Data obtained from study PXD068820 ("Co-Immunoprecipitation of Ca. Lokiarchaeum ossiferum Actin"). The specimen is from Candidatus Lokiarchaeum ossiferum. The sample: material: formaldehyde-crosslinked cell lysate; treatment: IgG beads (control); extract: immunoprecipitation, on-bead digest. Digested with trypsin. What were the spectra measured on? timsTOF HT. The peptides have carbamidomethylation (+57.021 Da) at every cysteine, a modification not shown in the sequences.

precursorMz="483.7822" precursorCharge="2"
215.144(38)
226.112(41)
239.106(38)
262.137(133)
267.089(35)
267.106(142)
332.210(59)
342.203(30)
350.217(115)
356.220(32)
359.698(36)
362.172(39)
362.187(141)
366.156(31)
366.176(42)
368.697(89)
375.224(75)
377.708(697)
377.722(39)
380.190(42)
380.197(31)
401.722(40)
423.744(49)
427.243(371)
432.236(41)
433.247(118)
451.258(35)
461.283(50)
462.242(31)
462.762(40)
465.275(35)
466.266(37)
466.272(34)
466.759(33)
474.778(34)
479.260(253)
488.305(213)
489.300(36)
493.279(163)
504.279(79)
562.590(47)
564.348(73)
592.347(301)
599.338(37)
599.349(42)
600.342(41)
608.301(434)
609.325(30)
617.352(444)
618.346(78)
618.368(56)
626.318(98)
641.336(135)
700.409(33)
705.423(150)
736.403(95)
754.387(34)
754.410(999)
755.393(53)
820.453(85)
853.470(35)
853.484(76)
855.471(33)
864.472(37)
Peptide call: LVHELIDK (0.99)
Mass error: -4.9 ppm | Bonds covered: 7 of 7 | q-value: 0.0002 | Source protein: Uncharacterized protein (NEF87_000115, A0ABY6HJX2) | Protein's organism: Candidatus Lokiarchaeum
Fragment assignments: y6 (754.410), y6++ (377.708), y5 (617.352), y7++ (427.243), b5 (592.347), b4 (479.260), y4 (488.305), internal HELI (493.279), b6 (705.423), internal HE (267.106), y2 (262.137), b3 (350.217), y6-H2O (736.403), y6-H2O++ (368.697), b7 (820.453), y7 (853.484), y3 (375.224), a5 (564.348), b3-H2O (332.210), internal HEL (380.190), internal VHE (366.176), b7-H2O++ (401.722), y5-H2O (599.338), precursor-H2O++ (474.778), internal ELI (356.220), internal LID (342.203)